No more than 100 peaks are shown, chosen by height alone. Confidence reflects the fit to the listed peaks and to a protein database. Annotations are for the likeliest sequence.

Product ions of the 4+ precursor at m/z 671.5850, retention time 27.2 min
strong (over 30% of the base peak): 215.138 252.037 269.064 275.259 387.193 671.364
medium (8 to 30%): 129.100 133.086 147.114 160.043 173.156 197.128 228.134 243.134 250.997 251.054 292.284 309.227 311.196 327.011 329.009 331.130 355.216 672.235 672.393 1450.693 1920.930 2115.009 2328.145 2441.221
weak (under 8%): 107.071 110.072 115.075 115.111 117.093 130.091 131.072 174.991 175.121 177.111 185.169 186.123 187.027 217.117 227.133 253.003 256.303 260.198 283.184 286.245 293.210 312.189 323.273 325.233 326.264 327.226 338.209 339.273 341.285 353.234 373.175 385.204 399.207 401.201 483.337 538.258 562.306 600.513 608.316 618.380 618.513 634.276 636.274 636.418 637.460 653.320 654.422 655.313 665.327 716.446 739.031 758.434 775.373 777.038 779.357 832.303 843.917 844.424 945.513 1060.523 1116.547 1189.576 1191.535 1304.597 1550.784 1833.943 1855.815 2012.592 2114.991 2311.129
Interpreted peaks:
215.138 → a2
1920.930 → y16
2328.145 → y20
243.134 → b2
147.114 → y1
2115.009 → y18
2441.221 → y21
1450.693 → y12
945.513 → y8
716.446 → y6
1060.523 → y9
110.072 → immonium H
1189.576 → y10
260.198 → y2
775.373 → y13^2
843.917 → y14^2
338.209 → b3-H2O
1116.547 → b10-H2O
608.316 → b11-H2O^2
665.327 → b12-H2O^2
844.424 → y14^2 isotope
2311.129 → y20-NH3
First choice: EIINVGHSFHVNFEDNDNRSVLK, 99%
PTMs: none
Formula: C117H179N35O38
Theoretical neutral mass: 2682.3150 Da
Precursor error: -1.5 ppm
Matched intensity: 19%
Measured neutral mass: 2682.311 Da

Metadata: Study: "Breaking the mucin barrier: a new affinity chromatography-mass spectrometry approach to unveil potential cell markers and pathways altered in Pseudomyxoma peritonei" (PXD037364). Species listed for the study: Homo sapiens and Trypanosoma cruzi cruzi. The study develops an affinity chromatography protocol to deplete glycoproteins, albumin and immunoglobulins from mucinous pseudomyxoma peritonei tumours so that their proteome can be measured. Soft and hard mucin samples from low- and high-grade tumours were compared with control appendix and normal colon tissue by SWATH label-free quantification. For digestion, trypsin was used. Spectrometer: TripleTOF 6600.